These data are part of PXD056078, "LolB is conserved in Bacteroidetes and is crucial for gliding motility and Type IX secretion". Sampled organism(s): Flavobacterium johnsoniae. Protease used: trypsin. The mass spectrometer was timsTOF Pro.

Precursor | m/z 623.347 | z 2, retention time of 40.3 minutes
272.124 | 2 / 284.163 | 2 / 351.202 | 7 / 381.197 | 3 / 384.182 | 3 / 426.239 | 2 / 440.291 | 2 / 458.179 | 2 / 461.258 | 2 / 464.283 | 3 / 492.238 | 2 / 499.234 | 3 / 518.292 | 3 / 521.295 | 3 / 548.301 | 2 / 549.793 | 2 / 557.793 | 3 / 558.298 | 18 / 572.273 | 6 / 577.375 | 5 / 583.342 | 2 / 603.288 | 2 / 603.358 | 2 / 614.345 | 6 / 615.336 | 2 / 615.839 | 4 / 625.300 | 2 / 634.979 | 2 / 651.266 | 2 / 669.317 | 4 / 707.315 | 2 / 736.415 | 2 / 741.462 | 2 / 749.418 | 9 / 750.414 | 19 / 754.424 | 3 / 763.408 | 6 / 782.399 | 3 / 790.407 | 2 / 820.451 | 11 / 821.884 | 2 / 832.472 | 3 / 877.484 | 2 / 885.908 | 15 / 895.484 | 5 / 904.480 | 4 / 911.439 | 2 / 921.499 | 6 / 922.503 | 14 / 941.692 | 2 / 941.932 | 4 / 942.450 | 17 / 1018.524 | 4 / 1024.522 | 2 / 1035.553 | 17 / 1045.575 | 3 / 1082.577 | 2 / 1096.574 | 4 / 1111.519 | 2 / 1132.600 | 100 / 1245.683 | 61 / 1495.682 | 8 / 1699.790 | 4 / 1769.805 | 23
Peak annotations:
351.202: y3 +FGK
464.283: y4 +L
577.375: y5 +I
749.418: y7 +GD
820.451: y8 +A
921.499: y9 +T
461.258: y9++
1035.553: y10 +N
1132.600: y11 +P
426.239: b4
669.317: b7 +AGD
782.399: b8 +I
895.484: b9 +L
904.480: y9-NH3
1018.524: y10-NH3
557.793: y11-H2O++
558.298: y11-NH3++
877.484: b9-H2O
614.345: precursor-H2O++
1245.683: precursor
Best match: LPNTAGDILFGK (prob. 99%)
Share of listed intensity explained: 58%; Bonds covered: 8 of 11; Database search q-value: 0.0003; Neutral mass: 1244.679 Da; Termini: one end was not made by the enzyme; Order not shown by the fragments: G6-D7, F10-K12